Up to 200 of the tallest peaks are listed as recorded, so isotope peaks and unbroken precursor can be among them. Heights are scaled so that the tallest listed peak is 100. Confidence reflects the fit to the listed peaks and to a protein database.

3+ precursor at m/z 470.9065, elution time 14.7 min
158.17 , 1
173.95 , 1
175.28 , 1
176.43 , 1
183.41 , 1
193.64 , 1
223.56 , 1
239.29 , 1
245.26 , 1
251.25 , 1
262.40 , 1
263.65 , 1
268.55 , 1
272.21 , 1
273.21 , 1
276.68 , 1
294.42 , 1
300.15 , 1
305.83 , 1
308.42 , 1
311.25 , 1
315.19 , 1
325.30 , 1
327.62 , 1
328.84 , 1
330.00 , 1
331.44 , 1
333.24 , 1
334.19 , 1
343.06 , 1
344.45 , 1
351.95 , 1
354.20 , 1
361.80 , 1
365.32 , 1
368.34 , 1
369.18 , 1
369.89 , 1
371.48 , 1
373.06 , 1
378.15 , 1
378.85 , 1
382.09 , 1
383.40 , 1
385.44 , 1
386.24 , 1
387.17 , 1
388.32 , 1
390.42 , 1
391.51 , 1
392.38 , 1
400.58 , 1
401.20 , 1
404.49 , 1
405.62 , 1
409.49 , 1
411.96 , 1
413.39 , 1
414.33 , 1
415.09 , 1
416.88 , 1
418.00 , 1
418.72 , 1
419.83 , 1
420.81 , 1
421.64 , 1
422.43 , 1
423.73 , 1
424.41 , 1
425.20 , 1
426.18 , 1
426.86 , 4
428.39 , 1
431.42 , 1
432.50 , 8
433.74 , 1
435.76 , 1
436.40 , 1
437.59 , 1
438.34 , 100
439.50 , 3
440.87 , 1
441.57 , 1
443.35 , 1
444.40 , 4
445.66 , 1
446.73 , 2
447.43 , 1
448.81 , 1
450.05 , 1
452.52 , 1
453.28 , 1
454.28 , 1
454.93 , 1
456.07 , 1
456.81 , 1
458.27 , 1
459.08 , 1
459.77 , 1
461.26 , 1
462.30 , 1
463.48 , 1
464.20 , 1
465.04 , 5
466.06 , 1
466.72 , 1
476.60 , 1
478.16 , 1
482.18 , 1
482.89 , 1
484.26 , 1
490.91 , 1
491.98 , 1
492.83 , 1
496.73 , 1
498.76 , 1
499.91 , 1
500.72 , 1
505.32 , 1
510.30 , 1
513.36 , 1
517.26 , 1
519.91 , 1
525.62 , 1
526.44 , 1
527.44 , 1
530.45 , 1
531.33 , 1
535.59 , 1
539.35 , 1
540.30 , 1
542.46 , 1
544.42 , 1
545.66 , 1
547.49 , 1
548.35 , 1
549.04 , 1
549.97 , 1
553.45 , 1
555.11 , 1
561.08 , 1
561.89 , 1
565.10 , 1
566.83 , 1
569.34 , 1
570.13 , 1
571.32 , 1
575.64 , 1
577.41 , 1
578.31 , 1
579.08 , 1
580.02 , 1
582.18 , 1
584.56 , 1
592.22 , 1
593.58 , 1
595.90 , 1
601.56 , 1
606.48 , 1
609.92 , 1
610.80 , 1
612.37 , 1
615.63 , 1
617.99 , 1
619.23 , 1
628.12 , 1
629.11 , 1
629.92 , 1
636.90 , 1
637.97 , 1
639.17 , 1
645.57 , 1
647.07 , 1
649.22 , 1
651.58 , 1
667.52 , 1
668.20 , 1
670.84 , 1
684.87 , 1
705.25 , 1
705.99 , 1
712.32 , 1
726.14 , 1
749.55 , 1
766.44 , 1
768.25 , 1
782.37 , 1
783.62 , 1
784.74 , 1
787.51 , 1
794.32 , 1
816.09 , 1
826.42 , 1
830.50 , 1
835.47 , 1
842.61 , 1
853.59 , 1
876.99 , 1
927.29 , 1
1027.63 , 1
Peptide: [+229.1629]-RPSNVS[+79.9663]QASR, probability 55% or [+229.1629]-RPS[+79.9663]NVSQASR, probability 35%
Protein: Sodium channel protein type 2 subunit alpha (Scn2a, B1AWN6) | Location: 621-630 | Precursor neutral mass: 1409.698 Da
Peak annotations, taking the likeliest candidate:
- y4-NH3, 444.40
- b6-H3PO4 2+, 426.86
- precursor-H3PO4 3+, 438.34

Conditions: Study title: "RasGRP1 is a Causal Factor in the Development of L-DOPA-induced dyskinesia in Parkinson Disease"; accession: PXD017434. Origin (species): Mus musculus. Experimental condition: material: striatum; treatment: L-DOPA; extract: phosphopeptide enrichment (Fe-NTA). For digestion, trypsin was used. For these measurements the instrument was Orbitrap Fusion and fragmentation was done by CID. Fragment tolerance: 0.5 m/z.